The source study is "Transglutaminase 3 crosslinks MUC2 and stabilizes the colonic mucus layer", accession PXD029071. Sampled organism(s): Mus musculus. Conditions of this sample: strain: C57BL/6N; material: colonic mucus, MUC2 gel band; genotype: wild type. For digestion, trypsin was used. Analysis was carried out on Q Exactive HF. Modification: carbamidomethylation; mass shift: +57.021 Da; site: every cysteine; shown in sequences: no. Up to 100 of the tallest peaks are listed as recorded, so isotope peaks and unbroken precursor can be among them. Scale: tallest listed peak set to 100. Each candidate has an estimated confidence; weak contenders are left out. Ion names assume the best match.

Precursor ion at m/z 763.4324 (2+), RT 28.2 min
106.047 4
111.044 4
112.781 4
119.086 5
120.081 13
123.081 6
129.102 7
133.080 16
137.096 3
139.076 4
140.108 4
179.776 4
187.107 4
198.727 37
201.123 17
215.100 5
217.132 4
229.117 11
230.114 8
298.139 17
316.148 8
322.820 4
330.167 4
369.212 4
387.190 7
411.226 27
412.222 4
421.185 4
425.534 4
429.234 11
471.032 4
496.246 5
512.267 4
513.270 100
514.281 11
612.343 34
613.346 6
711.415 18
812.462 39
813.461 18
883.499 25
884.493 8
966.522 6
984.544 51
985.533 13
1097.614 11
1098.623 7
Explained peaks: 201.123 is a(2) | 229.117 is b(2) | 298.139 is b(3)-H2O | 316.148 is b(3) | 411.226 is b(4)-H2O | 429.234 is b(4) | 496.246 is y(5)-NH3 | 513.270 is y(5) | 612.343 is y(6) | 613.346 is y(6) iso1 | 711.415 is y(7) | 812.462 is y(8) | 813.461 is y(8) iso1 | 883.499 is y(9) | 966.522 is y(10)-H2O | 984.544 is y(10) | 1097.614 is y(11) | 1098.623 is y(11) iso1
Ranking:
#1 DLSLLTATVVPPSGR - 0.99
Theoretical neutral mass: 1524.8512 Da; Precursor mass error: -0.6 ppm; Cleavages seen: 9 of 14; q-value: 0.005; Protein match: Filamin-A (Flna, Q8BTM8); Position in protein: 1979-1993; Protein's organism: Mus musculus; Peptide ends: one end was not made by the enzyme; Order not shown by the fragments: D1-L2, P11-R15